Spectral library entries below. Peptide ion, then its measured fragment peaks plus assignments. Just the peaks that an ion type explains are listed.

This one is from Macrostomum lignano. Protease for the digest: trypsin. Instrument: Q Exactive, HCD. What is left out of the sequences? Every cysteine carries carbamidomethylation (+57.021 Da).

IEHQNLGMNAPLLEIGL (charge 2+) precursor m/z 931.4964
102.06 79 imm E
104.05 135 imm M
110.07 212 imm H
132.10 127 y1
169.10 103 int AP
171.11 270 y2-H2O
183.15 605 int PL-CO
189.12 348 y2
211.14 806 int PL
215.14 423 a2
225.12 113 b2-H2O
243.13 659 b2
266.13 93 int HQ
302.21 297 y3
303.11 98 int GMN
324.23 424 int PLL
356.22 151 int LLE
374.15 76 int GMNA
380.19 130 b3
453.27 679 int PLLE
508.25 175 b4
519.25 192 b9++
546.25 150 b10-NH3++
554.76 556 b10++
566.35 138 int PLLEI
594.78 136 b11-NH3++
603.29 272 b11++
622.29 260 b5
651.32 99 b12-NH3++
659.83 146 b12++
707.38 80 a6
735.38 355 b6
792.40 180 b7
923.44 206 b8
1037.48 282 b9
1080.52 81 a10
1091.49 165 b10-NH3
1108.52 999 b10
1318.66 219 b12
Confidence in the match: 0.99